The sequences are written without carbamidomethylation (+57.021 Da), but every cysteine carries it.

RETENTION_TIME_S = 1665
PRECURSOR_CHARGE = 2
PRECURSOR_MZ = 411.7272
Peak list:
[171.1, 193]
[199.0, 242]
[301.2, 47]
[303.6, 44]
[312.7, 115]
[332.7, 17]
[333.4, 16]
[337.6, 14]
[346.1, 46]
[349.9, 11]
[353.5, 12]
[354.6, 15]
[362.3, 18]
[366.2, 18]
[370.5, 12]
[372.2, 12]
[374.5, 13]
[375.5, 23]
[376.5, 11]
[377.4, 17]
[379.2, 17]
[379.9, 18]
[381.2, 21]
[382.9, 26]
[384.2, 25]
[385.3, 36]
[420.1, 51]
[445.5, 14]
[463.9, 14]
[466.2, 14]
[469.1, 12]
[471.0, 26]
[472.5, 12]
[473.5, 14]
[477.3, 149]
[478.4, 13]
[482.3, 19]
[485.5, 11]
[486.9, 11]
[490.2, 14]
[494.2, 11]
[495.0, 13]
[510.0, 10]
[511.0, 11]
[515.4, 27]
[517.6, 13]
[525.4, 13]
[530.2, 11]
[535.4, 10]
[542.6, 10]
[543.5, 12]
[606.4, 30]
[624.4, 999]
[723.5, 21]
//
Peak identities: 624.4 y6, 199.0 b2, 171.1 a2, 477.3 y5, 312.7 y6 2+, 420.1 y4, 346.1 b3, 385.3 b4-H2O, 606.4 y6-H2O, 723.5 y7, 478.4 y5 M+1
Possible identities:
1. VVFGSGTR [secure]
Calculated monoisotopic mass: 821.4396 Da | Matched intensity: 73% | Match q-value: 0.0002 | Protein: T cell receptor alpha joining 12 (Traj12, A0A0G2JDG3) | Residues: 7-14 | Taxon: Mus musculus

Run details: The study covers Mus musculus and Rattus norvegicus. Sample conditions: material: brain membrane fraction; treatment: affinity purification with anti-NRX3; method: Orbitrap Elite, CID top10. Proteins were subjected to digestion with trypsin. Fragment masses are of low resolution, good to about 0.5 m/z.